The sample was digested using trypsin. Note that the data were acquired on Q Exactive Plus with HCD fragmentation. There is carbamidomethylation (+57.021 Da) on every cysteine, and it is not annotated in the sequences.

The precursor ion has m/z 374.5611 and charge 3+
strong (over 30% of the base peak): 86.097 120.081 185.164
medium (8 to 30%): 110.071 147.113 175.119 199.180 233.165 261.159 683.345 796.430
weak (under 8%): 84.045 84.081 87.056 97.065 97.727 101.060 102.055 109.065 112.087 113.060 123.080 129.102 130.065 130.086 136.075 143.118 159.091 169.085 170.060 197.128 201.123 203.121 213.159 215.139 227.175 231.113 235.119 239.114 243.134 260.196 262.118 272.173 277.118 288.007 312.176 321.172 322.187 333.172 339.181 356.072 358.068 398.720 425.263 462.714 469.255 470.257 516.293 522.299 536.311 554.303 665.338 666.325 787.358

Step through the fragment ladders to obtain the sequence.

Given a precursor m/z of 374.5611 and a charge of 3+, the neutral mass equals 1120.661 Da.

y fragments, read from the C-terminus, starting with one water and one proton (19.018):
y1 175.119: +156.101 = R
y2 312.176: +137.057 = H
y3 425.263: +113.087 = L/I
y4 554.303: +129.040 = E
y5 683.345: +129.042 = E
y6 796.430: +113.085 = L/I
Interval from the last y ion to the full peptide (MH+): 325.24 = an unassigned stretch

Partial sequence: {325.24}LEELHR. Mass does not tell L from I, so L stands for either.

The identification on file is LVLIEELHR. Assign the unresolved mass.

325.24 Da is LVL, whose residues add up to 325.237.
Total: 1120.660 Da calculated, 1120.661 Da from the precursor.

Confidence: high
Matched peaks: {"Imm-E-H2O": 84.045, "Imm-L/I": 86.097, "Imm-E": 102.055, "Imm-H": 110.071, "Imm-R-NH3": 112.087, "y1": 175.119, "a2": 185.164, "internal LI-CO": 199.180, "b2": 213.159, "internal IE-CO": 215.139, "internal LI": 227.175, "internal IE": 243.134, "y2": 312.176, "y5-H2O 2+": 333.172, "y6 2+": 398.720, "y3": 425.263, "y4": 554.303, "y5-H2O": 665.338, "y5-NH3": 666.325, "y5": 683.345, "y6": 796.430}